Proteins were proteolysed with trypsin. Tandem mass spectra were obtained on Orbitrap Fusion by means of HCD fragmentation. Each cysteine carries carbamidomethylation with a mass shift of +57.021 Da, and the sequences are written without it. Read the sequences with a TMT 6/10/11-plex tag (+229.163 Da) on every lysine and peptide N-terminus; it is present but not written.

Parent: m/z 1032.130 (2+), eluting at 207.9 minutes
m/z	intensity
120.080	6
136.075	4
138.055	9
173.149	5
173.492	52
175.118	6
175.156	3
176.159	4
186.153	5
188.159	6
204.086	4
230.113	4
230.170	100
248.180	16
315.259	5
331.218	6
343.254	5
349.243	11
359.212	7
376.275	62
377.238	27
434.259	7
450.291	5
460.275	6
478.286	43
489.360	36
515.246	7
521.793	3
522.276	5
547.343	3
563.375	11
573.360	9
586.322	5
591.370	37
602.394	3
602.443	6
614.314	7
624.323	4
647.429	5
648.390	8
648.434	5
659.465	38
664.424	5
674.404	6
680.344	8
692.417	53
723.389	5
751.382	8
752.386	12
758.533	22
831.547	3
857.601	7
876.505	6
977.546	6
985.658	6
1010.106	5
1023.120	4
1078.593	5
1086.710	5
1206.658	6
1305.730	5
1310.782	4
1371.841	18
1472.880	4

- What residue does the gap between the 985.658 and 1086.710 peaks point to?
  A gap of 101.052 fits threonine (T), residue mass 101.048.

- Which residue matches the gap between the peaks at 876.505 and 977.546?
  Delta = 101.041; match: threonine (T) (residue mass 101.048).

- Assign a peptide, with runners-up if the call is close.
  FTITPSTTQVVGILK [high, 99%]

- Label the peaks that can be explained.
  120.080 imm. F, 230.113 int TQ, 230.170 intact tag, 349.243 a1, 376.275 y1, 377.238 b1, 450.291 a2, 460.275 b2-H2O, 478.286 b2, 489.360 y2, 515.246 int PSTTQ, 563.375 a3, 573.360 b3-H2O, 591.370 b3, 602.443 y3, 614.314 int PSTTQV, 659.465 y4, 664.424 a4, 674.404 b4-H2O, 692.417 b4, 758.533 y5, 857.601 y6, 876.505 b6, 977.546 b7, 985.658 y7, 1023.120 precursor-H2O++, 1078.593 b8, 1086.710 y8, 1206.658 b9, 1305.730 b10, 1371.841 y11, 1472.880 y12